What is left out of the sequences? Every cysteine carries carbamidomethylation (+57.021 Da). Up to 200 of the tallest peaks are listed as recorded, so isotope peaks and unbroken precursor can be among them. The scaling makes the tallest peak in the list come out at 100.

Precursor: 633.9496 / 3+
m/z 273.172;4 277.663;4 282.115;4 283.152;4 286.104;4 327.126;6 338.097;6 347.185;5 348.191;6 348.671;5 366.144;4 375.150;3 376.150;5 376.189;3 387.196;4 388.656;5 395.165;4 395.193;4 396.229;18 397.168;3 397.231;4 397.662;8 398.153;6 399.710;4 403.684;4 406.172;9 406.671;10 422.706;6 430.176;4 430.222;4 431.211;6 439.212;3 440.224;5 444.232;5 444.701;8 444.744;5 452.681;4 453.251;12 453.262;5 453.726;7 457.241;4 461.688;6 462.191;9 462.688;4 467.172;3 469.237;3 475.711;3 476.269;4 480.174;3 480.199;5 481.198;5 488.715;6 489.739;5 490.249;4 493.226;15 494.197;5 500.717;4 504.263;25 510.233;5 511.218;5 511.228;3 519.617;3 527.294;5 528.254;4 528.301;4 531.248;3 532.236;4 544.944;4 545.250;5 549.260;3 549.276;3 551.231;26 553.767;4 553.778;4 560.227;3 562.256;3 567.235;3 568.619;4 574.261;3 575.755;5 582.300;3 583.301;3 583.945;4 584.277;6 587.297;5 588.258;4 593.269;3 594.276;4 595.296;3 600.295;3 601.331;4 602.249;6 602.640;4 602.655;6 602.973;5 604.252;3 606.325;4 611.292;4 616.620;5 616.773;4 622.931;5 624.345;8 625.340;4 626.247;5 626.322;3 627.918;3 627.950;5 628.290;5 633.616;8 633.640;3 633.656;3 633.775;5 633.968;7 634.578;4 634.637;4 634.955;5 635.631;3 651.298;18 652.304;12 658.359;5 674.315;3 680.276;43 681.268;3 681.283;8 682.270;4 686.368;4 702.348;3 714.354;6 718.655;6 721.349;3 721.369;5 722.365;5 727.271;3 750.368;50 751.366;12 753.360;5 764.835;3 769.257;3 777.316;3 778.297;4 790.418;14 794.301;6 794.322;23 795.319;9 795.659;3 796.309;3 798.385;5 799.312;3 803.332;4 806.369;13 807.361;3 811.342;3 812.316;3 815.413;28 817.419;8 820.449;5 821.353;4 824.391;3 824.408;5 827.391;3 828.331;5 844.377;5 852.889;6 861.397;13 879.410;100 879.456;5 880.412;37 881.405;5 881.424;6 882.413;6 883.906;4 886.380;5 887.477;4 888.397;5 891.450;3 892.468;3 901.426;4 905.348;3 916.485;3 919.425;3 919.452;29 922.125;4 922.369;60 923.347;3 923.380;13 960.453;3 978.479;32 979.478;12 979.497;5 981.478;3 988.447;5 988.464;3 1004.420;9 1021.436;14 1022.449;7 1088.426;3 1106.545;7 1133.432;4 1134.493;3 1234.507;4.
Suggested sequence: RGS[Phospho]IGENQVEVM[Oxidation]VEEK - 0.99
PTMs: phosphorylation on S3 and oxidation on M12 | Mass error: -9.2 ppm | Explained intensity: 49% | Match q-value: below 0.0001 | Protein: Caldesmon (CALD1, Q05682) | Protein positions: 200-215 | Measured neutral mass: 1898.827 Da
Peaks accounted for: 879.410 (y7), 922.369 (b8), 750.368 (y6), 680.276 (b6), 880.412 (y7 M+1), 978.479 (y8), 815.413 (y7-CH4SO), 551.231 (b5), 504.263 (y4), 794.322 (b7), 651.298 (y5), 396.229 (b4-H3PO4), 1021.436 (b9), 861.397 (y7-H2O), 923.380 (b8 M+1), 652.304 (y5 M+1), 751.366 (y6 M+1), 979.478 (y8 M+1), 795.319 (b7 M+1), 1004.420 (b9-NH3), 681.283 (b6 M+1), 397.662 (b7++), 1106.545 (y9), 431.211 (y7-H2O++), 461.688 (b8++), 388.656 (b7-H2O++), 453.262 (b5-H3PO4), 587.297 (y5-CH4SO), 575.755 (b10++), 511.218 (b9++), 489.739 (y8++), 627.950 (p-H2O+++), 545.250 (y9-NH3++), 628.290 (p-H2O+++ M+1), 824.408 (b8-H3PO4), 376.150 (internal EVM[Oxidation]), 348.671 (b7-H3PO4++), 283.152 (b3-H3PO4), 553.767 (y9++), 616.773 (b11-NH3++), 397.231 (b4-H3PO4 M+1), 452.681 (b8-H2O++), 686.368 (y6-CH4SO), 567.235 (b10-NH3++), 582.300 (b6-H3PO4), 960.453 (y8-H2O), 905.348 (b8-NH3)

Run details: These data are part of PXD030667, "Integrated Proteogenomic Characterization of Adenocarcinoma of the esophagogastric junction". The sample comes from Homo sapiens. The digestion used trypsin. Run on autoflex.